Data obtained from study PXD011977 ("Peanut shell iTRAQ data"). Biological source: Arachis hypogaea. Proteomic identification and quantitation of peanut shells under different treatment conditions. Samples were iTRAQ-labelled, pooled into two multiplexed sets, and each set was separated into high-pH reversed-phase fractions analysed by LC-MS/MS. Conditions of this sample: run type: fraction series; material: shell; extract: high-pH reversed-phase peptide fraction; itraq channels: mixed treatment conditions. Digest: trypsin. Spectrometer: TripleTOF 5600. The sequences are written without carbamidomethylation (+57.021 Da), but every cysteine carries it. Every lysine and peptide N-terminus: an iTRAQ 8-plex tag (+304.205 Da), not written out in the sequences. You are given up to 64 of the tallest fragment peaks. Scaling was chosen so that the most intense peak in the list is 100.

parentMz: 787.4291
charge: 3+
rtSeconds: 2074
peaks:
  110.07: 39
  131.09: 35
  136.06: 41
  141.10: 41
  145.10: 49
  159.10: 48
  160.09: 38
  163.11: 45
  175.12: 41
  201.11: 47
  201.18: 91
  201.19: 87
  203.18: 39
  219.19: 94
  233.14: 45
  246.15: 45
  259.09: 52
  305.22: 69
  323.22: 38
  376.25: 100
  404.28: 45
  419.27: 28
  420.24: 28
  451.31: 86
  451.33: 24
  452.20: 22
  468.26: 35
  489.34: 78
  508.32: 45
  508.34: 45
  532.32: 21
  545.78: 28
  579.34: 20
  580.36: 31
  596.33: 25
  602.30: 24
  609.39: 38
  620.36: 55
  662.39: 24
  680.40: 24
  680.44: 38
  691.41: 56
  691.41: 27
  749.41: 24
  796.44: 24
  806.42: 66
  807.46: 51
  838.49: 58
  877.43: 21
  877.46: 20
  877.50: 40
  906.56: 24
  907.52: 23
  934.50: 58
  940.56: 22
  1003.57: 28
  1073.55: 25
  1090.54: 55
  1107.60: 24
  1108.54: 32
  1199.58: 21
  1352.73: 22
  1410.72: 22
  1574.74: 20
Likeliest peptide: AIMAN[Deamidated]AGSSLMGIGTATGK
Probability: 98%
PTMs: deamidation on N5
Error: -1.9 ppm
Explained intensity: 25%
Bond coverage: 11 of 18
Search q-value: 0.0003
Observed mass: 2359.265 Da
Stretches of unproven order: N5-A6, L10-I13, G14-A16
Labelled peaks: {"376.25": "b1+", "451.31": "y1+", "489.34": "b2+", "838.49": "y6+", "934.50": "b7+", "1090.54": "b9-H2O+", "620.36": "b3+", "508.34": "y2+", "609.39": "y3+", "1108.54": "b9+", "691.41": "b4+", "877.46": "b6+"}